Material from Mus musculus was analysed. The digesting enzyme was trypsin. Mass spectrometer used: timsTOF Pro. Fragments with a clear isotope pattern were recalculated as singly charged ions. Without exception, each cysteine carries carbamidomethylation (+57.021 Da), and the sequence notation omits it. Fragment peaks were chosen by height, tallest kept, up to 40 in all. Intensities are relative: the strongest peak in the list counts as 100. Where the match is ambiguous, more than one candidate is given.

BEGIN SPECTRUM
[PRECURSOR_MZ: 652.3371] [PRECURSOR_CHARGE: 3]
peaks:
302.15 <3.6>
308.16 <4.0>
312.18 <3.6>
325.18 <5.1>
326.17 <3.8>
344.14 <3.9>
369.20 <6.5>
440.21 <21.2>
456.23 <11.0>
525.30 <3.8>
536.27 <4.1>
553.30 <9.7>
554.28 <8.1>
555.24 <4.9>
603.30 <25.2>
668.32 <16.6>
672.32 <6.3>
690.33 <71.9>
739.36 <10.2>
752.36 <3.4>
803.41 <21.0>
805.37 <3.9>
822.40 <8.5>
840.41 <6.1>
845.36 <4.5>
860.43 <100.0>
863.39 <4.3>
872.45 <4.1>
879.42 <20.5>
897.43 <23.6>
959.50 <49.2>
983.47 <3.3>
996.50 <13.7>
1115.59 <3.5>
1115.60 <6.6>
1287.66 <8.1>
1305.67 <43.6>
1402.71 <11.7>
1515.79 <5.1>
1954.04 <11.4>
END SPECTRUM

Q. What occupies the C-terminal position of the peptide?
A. Arginine, symbol R.

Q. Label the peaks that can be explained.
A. 302.15 = y5 2+, 308.16 = b3-NH3, 312.18 = y2, 325.18 = b3, 326.17 = int. PLD, 344.14 = int. DID, 369.20 = y3, 440.21 = b4, 456.23 = y4, 536.27 = b5-NH3, 553.30 = b5, 554.28 = int. PLDID, 603.30 = y5, 668.32 = b6, 672.32 = y6-H2O, 690.33 = y6, 739.36 = b7, 803.41 = y7, 822.40 = b8-H2O, 840.41 = b8, 860.43 = y8, 872.45 = y17 2+, 879.42 = b9-H2O, 897.43 = b9, 959.50 = y9, 996.50 = b10, 1115.60 = y11, 1287.66 = y13, 1402.71 = y14, 1515.79 = y15

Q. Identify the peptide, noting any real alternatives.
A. NPLDIDATGVVGLSFSGHR (confidence 90%); PNLDIDATGVVGLSFSGHR (confidence 10%)
Two adjacent residues could be the other way round.

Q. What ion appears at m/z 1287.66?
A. The peak at m/z 1287.66 is y13: the last 13 residues (ATGVVGLSFSGHR), charge 1+.

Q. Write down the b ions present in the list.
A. b3, b4, b5, b6, b7, b8, b9 and b10.

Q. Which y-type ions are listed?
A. y2, y3, y4, y5, y6, y7, y8, y9, y11, y13, y14, y15 and y17.

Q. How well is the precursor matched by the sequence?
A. Calc. m/z 652.3376, error -0.7 ppm.